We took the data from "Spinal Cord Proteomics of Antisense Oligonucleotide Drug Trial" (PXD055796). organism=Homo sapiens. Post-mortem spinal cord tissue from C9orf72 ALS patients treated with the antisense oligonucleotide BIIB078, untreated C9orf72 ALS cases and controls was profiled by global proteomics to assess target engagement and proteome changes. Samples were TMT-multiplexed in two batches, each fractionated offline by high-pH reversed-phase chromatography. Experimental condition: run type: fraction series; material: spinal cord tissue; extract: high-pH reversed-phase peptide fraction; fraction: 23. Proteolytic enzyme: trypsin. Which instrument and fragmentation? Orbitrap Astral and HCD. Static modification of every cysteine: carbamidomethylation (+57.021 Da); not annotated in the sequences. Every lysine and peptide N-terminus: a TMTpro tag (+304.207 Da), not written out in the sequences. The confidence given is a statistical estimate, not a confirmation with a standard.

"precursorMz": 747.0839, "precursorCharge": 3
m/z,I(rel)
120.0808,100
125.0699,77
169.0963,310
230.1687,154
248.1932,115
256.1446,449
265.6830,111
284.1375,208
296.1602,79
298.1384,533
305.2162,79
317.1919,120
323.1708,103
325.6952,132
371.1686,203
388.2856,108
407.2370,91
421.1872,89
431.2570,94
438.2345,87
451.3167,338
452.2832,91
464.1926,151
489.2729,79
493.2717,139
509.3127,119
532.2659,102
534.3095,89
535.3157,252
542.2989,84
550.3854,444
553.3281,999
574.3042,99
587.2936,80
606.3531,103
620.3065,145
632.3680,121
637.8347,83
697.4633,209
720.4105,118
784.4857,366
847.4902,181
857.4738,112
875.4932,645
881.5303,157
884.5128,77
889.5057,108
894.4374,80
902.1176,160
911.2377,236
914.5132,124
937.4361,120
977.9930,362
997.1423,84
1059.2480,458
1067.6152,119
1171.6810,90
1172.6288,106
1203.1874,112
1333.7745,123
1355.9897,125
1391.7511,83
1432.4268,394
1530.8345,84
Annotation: 120.0808: imm(F); 296.1602: TPP internal; 298.1384: PAE internal; 323.1708: PPQ internal; 371.1686: PWS internal; 421.1872: WSF internal; 451.3167: y1; 452.2832: b1; 534.3095: y6++; 535.3157: b2-H2O; 550.3854: y2; 553.3281: b2; 632.3680: b3-H2O; 697.4633: y3; 784.4857: y4; 847.4902: a5; 857.4738: b5-H2O; 875.4932: b5; 1067.6152: y6; 1172.6288: b8
Matches:
- FTPPQPAEPWSFVK - 99%
Cleavages seen: 8 of 13 | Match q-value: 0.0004 | Source protein: Liver carboxylesterase 1 (CES1, P23141) | Organism: Homo sapiens | Precursor neutral mass: 2238.230 Da | Order not fixed by the main ion series: P3-Q5, P6-E8, P9-W10